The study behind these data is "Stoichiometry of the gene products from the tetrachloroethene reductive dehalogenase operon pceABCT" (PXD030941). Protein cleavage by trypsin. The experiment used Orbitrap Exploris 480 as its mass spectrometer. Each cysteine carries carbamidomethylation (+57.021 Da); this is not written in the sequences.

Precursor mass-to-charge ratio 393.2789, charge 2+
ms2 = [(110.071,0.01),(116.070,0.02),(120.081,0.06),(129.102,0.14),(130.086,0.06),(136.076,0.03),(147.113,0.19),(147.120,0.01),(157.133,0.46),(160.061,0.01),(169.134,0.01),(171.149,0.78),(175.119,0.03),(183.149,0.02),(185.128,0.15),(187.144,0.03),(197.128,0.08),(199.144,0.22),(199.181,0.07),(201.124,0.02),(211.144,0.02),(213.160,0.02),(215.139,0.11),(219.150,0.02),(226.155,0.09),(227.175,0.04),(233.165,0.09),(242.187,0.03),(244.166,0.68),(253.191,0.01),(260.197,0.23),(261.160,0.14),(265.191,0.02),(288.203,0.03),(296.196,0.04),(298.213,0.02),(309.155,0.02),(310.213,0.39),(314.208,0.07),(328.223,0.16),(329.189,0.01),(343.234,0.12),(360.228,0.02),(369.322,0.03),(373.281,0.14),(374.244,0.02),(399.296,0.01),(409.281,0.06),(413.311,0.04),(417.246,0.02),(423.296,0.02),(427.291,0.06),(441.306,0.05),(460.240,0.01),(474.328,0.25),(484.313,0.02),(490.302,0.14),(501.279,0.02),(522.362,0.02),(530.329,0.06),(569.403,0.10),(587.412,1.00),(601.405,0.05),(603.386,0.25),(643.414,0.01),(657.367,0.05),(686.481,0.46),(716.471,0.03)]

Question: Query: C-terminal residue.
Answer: K, that is, lysine.

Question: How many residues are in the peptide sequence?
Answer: It contains 7 residues.

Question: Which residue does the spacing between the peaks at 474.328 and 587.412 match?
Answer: A residue mass of 113.084, that of leucine or isoleucine (L/I), matches the observed gap of 113.084.

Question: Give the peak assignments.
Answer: 147.113 y1 +K; 260.197 y2 +L; 373.281 y3 +L; 474.328 y4 +T; 587.412 y5 +L; 686.481 y6 +V; 199.144 b2 +VV; 129.102 y1-H2O; 130.086 y1-NH3; 242.187 y2-H2O; 569.403 y5-H2O; 171.149 a2; 187.144 internal LT-CO; 197.128 internal LT-H2O; 199.181 internal LL-CO; 213.160 internal VL; 215.139 internal LT; 227.175 internal LL; 296.196 internal VLT-H2O; 310.213 internal LTL-H2O; 314.208 internal VLT; 328.223 internal LTL; 427.291 internal VLTL; 441.306 internal LTLL

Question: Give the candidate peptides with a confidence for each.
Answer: VVLTLLK (99%)

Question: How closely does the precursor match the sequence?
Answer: Compared with the calculated m/z (393.2784), the error amounts to +1.3 ppm.

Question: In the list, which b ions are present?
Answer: b2.